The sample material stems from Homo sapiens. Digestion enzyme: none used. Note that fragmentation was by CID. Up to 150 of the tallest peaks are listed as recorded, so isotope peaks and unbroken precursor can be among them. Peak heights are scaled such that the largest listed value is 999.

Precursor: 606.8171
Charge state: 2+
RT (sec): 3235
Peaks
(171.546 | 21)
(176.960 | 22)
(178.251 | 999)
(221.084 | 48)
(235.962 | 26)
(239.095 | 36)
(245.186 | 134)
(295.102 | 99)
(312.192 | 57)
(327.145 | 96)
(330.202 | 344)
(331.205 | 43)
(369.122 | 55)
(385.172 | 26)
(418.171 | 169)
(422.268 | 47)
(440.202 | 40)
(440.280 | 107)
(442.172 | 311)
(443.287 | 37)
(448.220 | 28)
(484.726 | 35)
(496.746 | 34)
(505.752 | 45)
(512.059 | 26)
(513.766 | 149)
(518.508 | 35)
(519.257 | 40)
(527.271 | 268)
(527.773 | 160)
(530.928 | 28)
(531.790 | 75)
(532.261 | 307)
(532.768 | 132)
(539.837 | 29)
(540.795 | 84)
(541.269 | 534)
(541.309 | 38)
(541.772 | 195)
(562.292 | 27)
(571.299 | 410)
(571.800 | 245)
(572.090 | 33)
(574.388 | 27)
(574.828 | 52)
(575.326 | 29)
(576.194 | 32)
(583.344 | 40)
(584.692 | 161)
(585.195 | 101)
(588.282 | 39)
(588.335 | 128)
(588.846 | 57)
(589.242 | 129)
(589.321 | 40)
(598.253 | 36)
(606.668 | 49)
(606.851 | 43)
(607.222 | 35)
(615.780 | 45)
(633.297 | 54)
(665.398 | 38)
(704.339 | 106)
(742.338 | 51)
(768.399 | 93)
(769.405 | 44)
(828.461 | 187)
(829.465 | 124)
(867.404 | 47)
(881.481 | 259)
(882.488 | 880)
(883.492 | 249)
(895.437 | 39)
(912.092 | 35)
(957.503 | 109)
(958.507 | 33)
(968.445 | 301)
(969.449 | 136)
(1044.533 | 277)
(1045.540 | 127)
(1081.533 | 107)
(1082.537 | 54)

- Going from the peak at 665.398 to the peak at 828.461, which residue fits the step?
  The difference is 163.063, which corresponds to tyrosine (Y), residue mass 163.063.

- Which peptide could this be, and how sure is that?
  APSEYRYTLL (firm, 99%)

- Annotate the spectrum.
  245.19 y2; 665.40 y5; 828.46 y6; 957.50 y7; 1044.53 y8; 571.30 y9^2; 385.17 b4; 704.34 b6; 867.40 b7; 968.45 b8; 484.73 b8^2; 1081.53 b9; 541.27 b9^2; 513.77 y8-H2O^2; 562.29 y9-H2O^2; 532.26 b9-H2O^2; 633.30 int. PSEYR; 532.77 b9-H2O^2 M+1; 541.77 b9^2 M+1; 571.80 y9^2 M+1; 829.47 y6 M+1; 958.51 y7 M+1; 969.45 b8 M+1; 1045.54 y8 M+1; 1082.54 b9 M+1

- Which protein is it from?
  Endoplasmic reticulum resident protein 44 (ERP44, Q9BS26), residues 391 to 400.

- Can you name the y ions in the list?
  y2, y5, y6, y7, y8 and y9.

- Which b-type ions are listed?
  b4, b6, b7, b8 and b9.

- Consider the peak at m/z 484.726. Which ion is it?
  The peak at m/z 484.726 is assigned to b8^2, which represents the first 8 residues (APSEYRYT), charge 2+.